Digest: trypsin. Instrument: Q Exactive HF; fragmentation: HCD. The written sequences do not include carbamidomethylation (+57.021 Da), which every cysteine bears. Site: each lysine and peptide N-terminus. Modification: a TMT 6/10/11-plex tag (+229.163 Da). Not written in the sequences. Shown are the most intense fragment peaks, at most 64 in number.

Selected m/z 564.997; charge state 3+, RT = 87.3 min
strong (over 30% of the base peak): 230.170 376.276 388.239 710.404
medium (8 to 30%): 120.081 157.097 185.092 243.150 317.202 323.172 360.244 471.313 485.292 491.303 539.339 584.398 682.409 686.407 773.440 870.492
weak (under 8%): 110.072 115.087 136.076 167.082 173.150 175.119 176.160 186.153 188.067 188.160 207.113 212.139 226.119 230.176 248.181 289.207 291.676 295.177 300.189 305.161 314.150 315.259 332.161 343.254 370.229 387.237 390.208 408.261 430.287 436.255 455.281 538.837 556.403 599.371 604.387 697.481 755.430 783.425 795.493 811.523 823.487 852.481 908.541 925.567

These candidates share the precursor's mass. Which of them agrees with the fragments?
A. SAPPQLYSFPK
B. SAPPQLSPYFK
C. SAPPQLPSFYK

C, i.e. SAPPQLPSFYK.

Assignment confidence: 0.99
Explained peaks: 376.28 = y1 +K, 539.34 = y2 +Y, 686.41 = y3 +F, 773.44 = y4 +S, 870.49 = y5 +P, 317.20 = b1 +S, 388.24 = b2 +A, 485.29 = b3 +P, 710.40 = b5 +PQ, 823.49 = b6 +L, 755.43 = y4-H2O, 852.48 = y5-H2O, 370.23 = b2-H2O, 289.21 = a1, 360.24 = a2, 682.41 = a5, 795.49 = a6, 157.10 = int PS-CO, 167.08 = int PS-H2O, 185.09 = int PS, 226.12 = int PQ, 314.15 = int PSF-H2O, 323.17 = int PPQ, 332.16 = int PSF, 436.26 = int PPQL, 120.08 = immonium F, 136.08 = immonium Y, 230.17 = cleaved tag